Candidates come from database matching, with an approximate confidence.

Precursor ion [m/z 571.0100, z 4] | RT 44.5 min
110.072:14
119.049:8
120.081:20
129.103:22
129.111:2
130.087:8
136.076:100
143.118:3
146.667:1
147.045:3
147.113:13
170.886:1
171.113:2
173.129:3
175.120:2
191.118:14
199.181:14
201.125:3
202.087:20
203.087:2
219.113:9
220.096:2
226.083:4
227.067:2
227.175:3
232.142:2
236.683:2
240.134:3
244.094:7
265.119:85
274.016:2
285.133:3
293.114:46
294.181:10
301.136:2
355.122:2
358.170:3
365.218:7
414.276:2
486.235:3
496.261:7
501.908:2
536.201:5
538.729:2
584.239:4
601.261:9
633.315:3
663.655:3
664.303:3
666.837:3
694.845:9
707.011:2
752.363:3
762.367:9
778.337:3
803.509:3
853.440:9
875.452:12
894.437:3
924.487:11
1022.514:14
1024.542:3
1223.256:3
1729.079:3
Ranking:
#1 YENEKNN(+0.98)GTAHFLEHMAFK, 90%
Theoretical neutral mass: 2280.0270 Da
Mass error: -7.0 ppm
Matched intensity: 76%
Bonds covered: 13 of 18
Order not shown by the fragments: Y1-E2, N3-E4, G8-H11
Peaks accounted for: {"y1": 147.11, "y2": 294.18, "y3": 365.22, "y4": 496.26, "y5": 633.32, "y6": 762.37, "y7": 875.45, "y8": 1022.51, "y12(2+)": 694.85, "y13(2+)": 752.36, "y13(3+)": 501.91, "y17(3+)": 663.66, "b2": 293.11, "b4": 536.20, "b5": 664.30, "b6": 778.34, "y1-18": 129.10, "y1-17": 130.09, "a2": 265.12, "int AF-28": 191.12, "int MA": 203.09, "int AF": 219.11, "int EN-18": 226.08, "int EN": 244.09, "int HF": 285.13, "int KNN(+0.98)": 358.17, "int NEKN": 486.24, "imm(H)": 110.07, "imm(F)": 120.08, "imm(Y)": 136.08}

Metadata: Organism(s): Homo sapiens. Protein digestion was performed with trypsin. Tandem mass spectra were obtained by HCD.